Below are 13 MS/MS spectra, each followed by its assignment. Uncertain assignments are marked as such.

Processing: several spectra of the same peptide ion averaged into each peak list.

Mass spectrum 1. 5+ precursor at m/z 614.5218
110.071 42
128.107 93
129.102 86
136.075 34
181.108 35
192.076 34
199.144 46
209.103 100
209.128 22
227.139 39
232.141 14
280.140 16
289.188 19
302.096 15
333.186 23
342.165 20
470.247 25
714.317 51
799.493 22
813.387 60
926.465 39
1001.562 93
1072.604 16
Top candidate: AHALFTRDVDYIVKDGEVIIVDEHTGR
ID confidence: 90%
Modifications: none; Explained intensity: 48%
Fragment annotation: y2+ +GR 232.141, y3+ +T 333.186, y4+ +H 470.247, y6+ +DE 714.317, y7+ +V 813.387, y8+ +I 926.465, b2+ +AH 209.103, b3+ +A 280.140, a2+ 181.108, internal DGE 302.096, imm. H 110.071, imm. Y 136.075

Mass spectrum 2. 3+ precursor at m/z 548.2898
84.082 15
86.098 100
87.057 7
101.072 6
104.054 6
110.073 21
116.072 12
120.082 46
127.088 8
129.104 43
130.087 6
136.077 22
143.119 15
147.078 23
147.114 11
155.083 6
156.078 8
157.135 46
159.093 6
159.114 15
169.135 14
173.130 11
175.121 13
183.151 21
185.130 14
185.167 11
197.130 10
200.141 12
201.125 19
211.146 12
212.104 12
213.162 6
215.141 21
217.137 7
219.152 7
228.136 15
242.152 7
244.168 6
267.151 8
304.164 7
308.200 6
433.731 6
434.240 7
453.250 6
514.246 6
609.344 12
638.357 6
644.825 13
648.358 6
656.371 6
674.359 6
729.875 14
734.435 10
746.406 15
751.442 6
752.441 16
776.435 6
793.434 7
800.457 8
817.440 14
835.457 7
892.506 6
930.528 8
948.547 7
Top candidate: ALGLNDELAHSSIRF
ID confidence: 99%
Modifications: none; Explained intensity: 37%
Fragment annotation: y5+ 609.344, y6+ +H 746.406, y7+ +A 817.440, y8+ +L 930.528, y11++ +NDE 644.825, y13++ +GL 729.875, b2+ +AL 185.130, b3+ +G 242.152, a2+ 157.135, imm. L/I 86.098, imm. N 87.057, imm. H 110.073, imm. F 120.082

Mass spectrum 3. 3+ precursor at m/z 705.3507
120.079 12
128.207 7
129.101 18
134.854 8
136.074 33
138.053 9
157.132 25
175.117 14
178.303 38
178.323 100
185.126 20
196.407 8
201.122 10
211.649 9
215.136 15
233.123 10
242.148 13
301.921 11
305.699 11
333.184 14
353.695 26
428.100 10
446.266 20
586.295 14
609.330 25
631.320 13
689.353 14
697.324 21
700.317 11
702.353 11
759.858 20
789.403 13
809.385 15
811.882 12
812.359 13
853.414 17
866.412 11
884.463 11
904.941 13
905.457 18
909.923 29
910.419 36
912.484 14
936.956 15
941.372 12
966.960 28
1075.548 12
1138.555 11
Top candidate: AGITFATHLYN(+0.98)AM(+15.99)PYITGR
ID confidence: 99%
Modifications: deamidation on N11 and oxidation on M13; Explained intensity: 26%
Fragment annotation: y1+ +R 175.117, y3+ +TG 333.184, y4+ +I 446.266, y5+ +Y 609.330, y6++ +P 353.695, y7+ +M(+15.99) 853.414, b3+ +AGI 242.148, b9+ 912.484, b10+ +Y 1075.548, y6-NH3+ 689.353, y10-CH4SO+ 1138.555, imm. F 120.079, imm. Y 136.074

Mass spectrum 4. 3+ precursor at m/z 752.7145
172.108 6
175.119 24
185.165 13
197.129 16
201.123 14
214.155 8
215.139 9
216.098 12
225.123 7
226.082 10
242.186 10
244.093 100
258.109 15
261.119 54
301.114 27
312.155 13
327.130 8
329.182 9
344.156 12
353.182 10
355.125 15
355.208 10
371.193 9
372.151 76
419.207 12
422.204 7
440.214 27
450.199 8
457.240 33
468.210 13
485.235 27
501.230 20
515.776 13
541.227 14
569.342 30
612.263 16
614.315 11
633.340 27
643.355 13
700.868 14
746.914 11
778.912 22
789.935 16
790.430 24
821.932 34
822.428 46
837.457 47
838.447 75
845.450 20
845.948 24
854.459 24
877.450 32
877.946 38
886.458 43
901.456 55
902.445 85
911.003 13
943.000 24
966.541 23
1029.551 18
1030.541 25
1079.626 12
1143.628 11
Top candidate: AGDQIQSGVDAAIKPGN(+0.98)TLPM(+15.99)R
ID confidence: 99%
Modifications: deamidation on N17 and oxidation on M21; Explained intensity: 70%
Fragment annotation: y1+ +R 175.119, y3+ +PM(+15.99) 419.207, y5+ +TL 633.340, y8+ +PGN(+0.98) 902.445, y9+ +K 1030.541, y9++ 515.776, y10+ +I 1143.628, y12++ +AA 643.355, y13++ +D 700.868, y15++ +GV 778.912, y16++ +S 822.428, y17++ +Q 886.458, y18++ +I 943.000, b3+ +AGD 244.093, b4+ +Q 372.151, b5+ +I 485.235, y3-CH4SO+ 355.208, y5-CH4SO+ 569.342, y8-CH4SO+ 838.447, y9-CH4SO+ 966.541, y10-CH4SO+ 1079.626, y15-CH4SO++ 746.914, y16-CH4SO++ 790.430, y17-CH4SO++ 854.459, y17-H2O++ 877.450, y17-NH3++ 877.946, y18-CH4SO++ 911.003, b3-H2O+ 226.082, b4-NH3+ 355.125, b5-NH3+ 468.210, a3+ 216.098, a4+ 344.156, a5+ 457.240, internal TL-H2O 197.129, internal TL 215.139, internal IK 242.186, internal DAA 258.109, internal GDQ 301.114, internal IQS 329.182, internal DAAI 371.193

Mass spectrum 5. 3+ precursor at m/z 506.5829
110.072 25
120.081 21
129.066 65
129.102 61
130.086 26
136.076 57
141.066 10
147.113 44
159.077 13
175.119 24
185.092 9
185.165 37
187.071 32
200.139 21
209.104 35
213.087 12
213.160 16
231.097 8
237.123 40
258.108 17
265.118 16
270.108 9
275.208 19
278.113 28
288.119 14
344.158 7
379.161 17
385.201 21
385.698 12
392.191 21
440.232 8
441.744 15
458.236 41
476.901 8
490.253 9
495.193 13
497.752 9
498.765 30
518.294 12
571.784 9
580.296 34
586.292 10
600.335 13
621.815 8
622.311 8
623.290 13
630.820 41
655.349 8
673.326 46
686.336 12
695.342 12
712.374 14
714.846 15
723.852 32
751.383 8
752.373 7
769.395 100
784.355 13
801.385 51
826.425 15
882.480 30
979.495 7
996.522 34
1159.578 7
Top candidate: AGETYNIGGHNEKK
ID confidence: 99%
Modifications: none; Explained intensity: 68%
Fragment annotation: y1+ +K 147.113, y2+ +K 275.208, y4+ +NE 518.294, y5+ +H 655.349, y6+ +G 712.374, y7+ +G 769.395, y7++ 385.201, y8+ +I 882.480, y8++ 441.744, y9+ +N 996.522, y9++ 498.765, y10+ +Y 1159.578, y10++ 580.296, y11++ +T 630.820, y12++ +E 695.342, y13++ +G 723.852, b2+ +AG 129.066, b3+ +E 258.108, y1-H2O+ 129.102, y1-NH3+ 130.086, y7-H2O+ 751.383, y7-NH3+ 752.373, y9-NH3+ 979.495, y9-NH3++ 490.253, y10-NH3++ 571.784, y11-H2O++ 621.815, y11-NH3++ 622.311, y13-H2O++ 714.846, internal GE-CO 159.077, internal GE 187.071, internal ET-H2O 213.087, internal ET 231.097, internal TY-CO 237.123, internal TY 265.118, internal GET-H2O 270.108, internal YN 278.113, internal GET 288.119, internal TYN 379.161, imm. H 110.072, imm. Y 136.076, y7++ isotope 385.698

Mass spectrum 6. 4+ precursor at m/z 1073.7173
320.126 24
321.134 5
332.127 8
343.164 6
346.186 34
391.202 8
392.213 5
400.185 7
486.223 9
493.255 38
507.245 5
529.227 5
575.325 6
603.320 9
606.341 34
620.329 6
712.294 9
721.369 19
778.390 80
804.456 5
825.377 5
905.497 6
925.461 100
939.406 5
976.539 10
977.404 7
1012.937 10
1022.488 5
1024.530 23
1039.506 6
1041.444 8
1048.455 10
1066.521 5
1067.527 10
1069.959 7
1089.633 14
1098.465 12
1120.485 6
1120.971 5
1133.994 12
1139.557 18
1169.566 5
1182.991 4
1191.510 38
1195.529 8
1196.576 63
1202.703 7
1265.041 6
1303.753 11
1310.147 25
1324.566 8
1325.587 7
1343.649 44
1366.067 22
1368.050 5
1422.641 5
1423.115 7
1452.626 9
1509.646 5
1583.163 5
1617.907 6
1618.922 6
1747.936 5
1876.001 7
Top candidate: AAYDQYGHAAFEQGGMGGGGFGGGADFSDIFGDVFGDIFGGGRG
ID confidence: 55%
Fragment annotation: y4+ 346.186, y8+ 778.390, y12+ 1196.576, b6+ 712.294, b10+ 1048.455, b11+ +F 1195.529, b12+ +E 1324.566, b13+ +Q 1452.626, b14+ +G 1509.646, internal FGD 320.126, internal FGD isotope 321.134, b12+ isotope 1325.587

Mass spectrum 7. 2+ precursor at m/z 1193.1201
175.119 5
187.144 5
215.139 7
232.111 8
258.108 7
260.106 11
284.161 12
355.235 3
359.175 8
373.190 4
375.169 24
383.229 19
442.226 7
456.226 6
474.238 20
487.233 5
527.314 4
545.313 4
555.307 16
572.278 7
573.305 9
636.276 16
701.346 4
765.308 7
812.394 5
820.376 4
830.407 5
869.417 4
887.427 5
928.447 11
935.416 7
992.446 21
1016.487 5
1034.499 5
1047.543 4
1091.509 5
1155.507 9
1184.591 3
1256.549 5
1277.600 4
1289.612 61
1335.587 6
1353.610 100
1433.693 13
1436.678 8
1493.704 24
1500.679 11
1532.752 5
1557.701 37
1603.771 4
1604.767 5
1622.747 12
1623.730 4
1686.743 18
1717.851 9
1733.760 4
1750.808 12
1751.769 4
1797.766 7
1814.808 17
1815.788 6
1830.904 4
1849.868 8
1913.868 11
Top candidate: AEGALLINAVGVDDVKQADEMVK
ID confidence: 90%
Modifications: none; Explained intensity: 13%
Fragment annotation: y7+ 820.376, y9+ +VK 1047.543, y11+ +DD 1277.600, y13+ +GV 1433.693, y14+ +V 1532.752, y15+ +A 1603.771, y16+ +N 1717.851, y17+ +I 1830.904, b3+ +AEG 258.108, b5+ +AL 442.226, b6+ +L 555.307, a6+ 527.314, parent-NH3++ 1184.591, y15+ isotope 1604.767

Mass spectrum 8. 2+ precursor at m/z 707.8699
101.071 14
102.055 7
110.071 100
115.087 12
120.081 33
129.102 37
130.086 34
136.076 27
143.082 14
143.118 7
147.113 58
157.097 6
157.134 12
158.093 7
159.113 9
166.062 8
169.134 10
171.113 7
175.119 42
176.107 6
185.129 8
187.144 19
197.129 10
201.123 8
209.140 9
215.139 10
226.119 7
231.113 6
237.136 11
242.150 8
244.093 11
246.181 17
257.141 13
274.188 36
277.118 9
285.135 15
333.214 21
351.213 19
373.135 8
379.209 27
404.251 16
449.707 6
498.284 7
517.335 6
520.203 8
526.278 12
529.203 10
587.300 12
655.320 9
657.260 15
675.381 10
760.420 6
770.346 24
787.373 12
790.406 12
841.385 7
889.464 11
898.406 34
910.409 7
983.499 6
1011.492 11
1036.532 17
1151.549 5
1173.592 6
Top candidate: AAVHFEDQLASVK
ID confidence: 99%
Modifications: none; Explained intensity: 72%
Fragment annotation: y1+ +K 147.113, y2+ +V 246.181, y3+ +S 333.214, y4+ +A 404.251, y5+ +L 517.335, y7+ +DQ 760.420, y8+ +E 889.464, y9+ +F 1036.532, y10+ +H 1173.592, y10++ 587.300, b2+ +AA 143.082, b3+ +V 242.150, b4+ +H 379.209, b5+ +F 526.278, b6+ +E 655.320, b7+ +D 770.346, b8+ +Q 898.406, b8++ 449.707, b9+ +L 1011.492, y1-H2O+ 129.102, y1-NH3+ 130.086, b11-H2O+ 1151.549, a2+ 115.087, a4+ 351.213, a5+ 498.284, a9+ 983.499, internal AV-CO 143.118, internal LA-CO 157.134, internal AV 171.113, internal LA 185.129, internal VH-CO 209.140, internal VH 237.136, internal DQ 244.093, internal HF-CO 257.141, internal FE 277.118, internal HF 285.135, internal EDQ 373.135, internal FEDQ 520.203, internal HFED 529.203, imm. Q 101.071, imm. E 102.055, imm. H 110.071, imm. F 120.081

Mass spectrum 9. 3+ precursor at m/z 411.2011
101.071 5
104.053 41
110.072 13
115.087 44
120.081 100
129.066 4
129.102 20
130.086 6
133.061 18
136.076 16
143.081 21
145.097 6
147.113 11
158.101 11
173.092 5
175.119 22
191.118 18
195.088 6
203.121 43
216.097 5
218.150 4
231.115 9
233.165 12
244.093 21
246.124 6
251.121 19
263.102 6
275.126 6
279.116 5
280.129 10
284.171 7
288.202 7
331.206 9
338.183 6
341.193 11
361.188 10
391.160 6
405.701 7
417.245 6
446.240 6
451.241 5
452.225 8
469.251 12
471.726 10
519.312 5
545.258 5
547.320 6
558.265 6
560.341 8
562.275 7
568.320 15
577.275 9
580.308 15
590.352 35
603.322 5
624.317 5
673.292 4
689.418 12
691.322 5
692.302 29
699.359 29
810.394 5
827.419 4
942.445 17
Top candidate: AAFN(+0.98)QMVQGHK
ID confidence: 99%
Modifications: deamidation on N4; Explained intensity: 58%
Fragment annotation: y1+ +K 147.113, y2+ +H 284.171, y3+ +G 341.193, y4+ +Q 469.251, y5+ +V 568.320, y6+ +M 699.359, y7+ +Q 827.419, y8+ +N(+0.98) 942.445, y8++ 471.726, y9++ +F 545.258, b2+ +AA 143.081, y1-H2O+ 129.102, y1-NH3+ 130.086, y4-H2O+ 451.241, y4-NH3+ 452.225, y7-NH3+ 810.394, y7-NH3++ 405.701, a2+ 115.087, internal GH 195.088, internal MV-CO 203.121, internal N(+0.98)Q-CO 216.097, internal MV 231.115, internal N(+0.98)Q 244.093, internal FN(+0.98) 263.102, internal FN(+0.98)Q 391.160, imm. Q 101.071, imm. M 104.053, imm. H 110.072, imm. F 120.081

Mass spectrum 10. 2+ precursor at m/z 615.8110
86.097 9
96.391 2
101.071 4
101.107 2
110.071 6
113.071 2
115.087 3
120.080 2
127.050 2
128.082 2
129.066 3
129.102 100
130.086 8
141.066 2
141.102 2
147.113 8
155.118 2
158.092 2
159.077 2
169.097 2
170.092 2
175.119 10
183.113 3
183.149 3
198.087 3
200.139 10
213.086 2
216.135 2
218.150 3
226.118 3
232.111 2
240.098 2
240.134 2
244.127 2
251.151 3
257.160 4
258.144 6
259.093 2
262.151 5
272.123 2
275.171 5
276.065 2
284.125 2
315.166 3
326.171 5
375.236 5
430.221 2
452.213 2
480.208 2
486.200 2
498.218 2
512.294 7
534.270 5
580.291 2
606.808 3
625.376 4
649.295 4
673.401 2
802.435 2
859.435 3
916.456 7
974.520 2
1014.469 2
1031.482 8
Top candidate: AKN(+0.98)GPLDC(+57.02)VQK
ID confidence: 99%
Modifications: deamidation on N3 and carbamidomethylation on C8; Explained intensity: 66%
Fragment annotation: y1+ +K 147.113, y2+ +Q 275.171, y4+ +C(+57.02)V 534.270, y5+ +D 649.295, y7+ +PL 859.435, y7++ 430.221, y8+ +G 916.456, y9+ +N(+0.98) 1031.482, y10++ +K 580.291, b2+ +AK 200.139, b3+ +N(+0.98) 315.166, y1-H2O+ 129.102, y1-NH3+ 130.086, y2-H2O+ 257.160, y2-NH3+ 258.144, b2-NH3+ 183.113, b5-NH3+ 452.213, b5-H2O++ 226.118, parent-H2O++ 606.808, internal PLD 326.171, internal PLDC(+57.02) 486.200, imm. L/I 86.097, imm. Q 101.071, imm. K 101.107

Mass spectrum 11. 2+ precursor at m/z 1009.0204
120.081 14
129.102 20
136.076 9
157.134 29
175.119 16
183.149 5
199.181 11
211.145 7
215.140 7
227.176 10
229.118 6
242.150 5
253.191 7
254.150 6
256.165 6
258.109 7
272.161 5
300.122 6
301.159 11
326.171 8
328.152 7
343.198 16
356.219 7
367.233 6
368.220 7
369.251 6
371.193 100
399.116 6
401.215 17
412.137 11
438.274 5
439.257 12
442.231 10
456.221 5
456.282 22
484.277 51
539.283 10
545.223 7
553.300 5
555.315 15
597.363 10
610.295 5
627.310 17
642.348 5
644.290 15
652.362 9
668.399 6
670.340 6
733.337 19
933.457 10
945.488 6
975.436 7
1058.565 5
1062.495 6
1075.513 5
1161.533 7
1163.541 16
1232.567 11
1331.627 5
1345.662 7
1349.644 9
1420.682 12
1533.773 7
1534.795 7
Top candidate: ALDAIIASVTESLKEGDDVA
ID confidence: 90%
Modifications: none; Explained intensity: 46%
Fragment annotation: y7+ 733.337, y9+ +SL 933.457, y10+ +E 1062.495, y11+ +T 1163.541, y13+ +SV 1349.644, y14+ +A 1420.682, y15+ +I 1533.773, b4+ 371.193, b5+ +I 484.277, b6+ +I 597.363, b7+ +A 668.399, y13-H2O+ 1331.627, a2+ 157.134, a3+ 272.161, a4+ 343.198, a5+ 456.282, internal AIIA 369.251, y15+ isotope 1534.795

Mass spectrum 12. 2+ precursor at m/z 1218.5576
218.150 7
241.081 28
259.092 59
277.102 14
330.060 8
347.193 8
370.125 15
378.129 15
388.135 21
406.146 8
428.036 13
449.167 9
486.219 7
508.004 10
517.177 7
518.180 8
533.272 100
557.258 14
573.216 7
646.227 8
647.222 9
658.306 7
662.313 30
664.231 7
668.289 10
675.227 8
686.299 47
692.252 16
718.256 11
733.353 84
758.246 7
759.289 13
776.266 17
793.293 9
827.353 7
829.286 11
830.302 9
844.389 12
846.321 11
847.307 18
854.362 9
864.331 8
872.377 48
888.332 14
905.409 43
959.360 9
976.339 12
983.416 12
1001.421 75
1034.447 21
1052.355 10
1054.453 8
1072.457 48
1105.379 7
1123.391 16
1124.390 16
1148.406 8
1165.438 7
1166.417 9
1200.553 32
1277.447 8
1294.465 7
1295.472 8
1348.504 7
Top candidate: ALEGDAEWEAKS(+79.97)LEQAVPAADR
ID confidence: 90%
Modifications: phosphorylation on S12; Explained intensity: 29%
Fragment annotation: b5+ 486.219, b6+ +A 557.258, b7+ +E 686.299, b8+ +W 872.377, b9+ +E 1001.421, b10+ +A 1072.457, b11+ +K 1200.553, b7-H2O+ 668.289, b8-H2O+ 854.362, b9-H2O+ 983.416, b10-H2O+ 1054.453, a7+ 658.306, a8+ 844.389

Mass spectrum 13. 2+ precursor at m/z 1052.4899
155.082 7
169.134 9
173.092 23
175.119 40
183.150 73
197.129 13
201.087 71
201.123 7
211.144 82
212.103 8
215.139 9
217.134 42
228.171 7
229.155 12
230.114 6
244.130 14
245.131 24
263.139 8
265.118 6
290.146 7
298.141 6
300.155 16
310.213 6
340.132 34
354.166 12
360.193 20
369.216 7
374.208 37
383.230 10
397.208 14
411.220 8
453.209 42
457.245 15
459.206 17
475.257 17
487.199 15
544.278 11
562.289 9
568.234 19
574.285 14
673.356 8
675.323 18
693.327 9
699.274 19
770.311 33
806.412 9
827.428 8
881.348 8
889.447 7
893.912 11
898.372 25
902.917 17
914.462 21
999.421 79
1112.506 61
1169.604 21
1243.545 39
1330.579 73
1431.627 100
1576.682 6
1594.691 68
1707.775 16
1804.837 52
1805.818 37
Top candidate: AEVPLYTSMLTQAMDYDR
ID confidence: 99%
Modifications: none; Explained intensity: 80%
Fragment annotation: y1+ +R 175.119, y2+ +D 290.146, y3+ +Y 453.209, y4+ +D 568.234, y5+ +M 699.274, y6+ +A 770.311, y7+ +Q 898.372, y8+ +T 999.421, y9+ +L 1112.506, y10+ +M 1243.545, y11+ +S 1330.579, y12+ +T 1431.627, y13+ +Y 1594.691, y14+ +L 1707.775, y15+ +P 1804.837, y15++ 902.917, b2+ +AE 201.087, b3+ +V 300.155, b4+ +P 397.208, b6+ +LY 673.356, y7-NH3+ 881.348, y13-H2O+ 1576.682, y15-H2O++ 893.912, a2+ 173.092, a4+ 369.216, internal VP-CO 169.134, internal PL-CO 183.150, internal VP 197.129, internal PL 211.144, internal TQ-H2O 212.103, internal LT 215.139, internal ML-CO 217.134, internal TQ 230.114, internal ML 245.131, internal YT 265.118, internal VPL 310.213, internal PLY 374.208, internal PLYT 475.257, internal PLYTS 562.289, internal PLYTSM 693.327, y15+ isotope 1805.818

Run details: Sample: Escherichia coli. Which fragmentation method? HCD.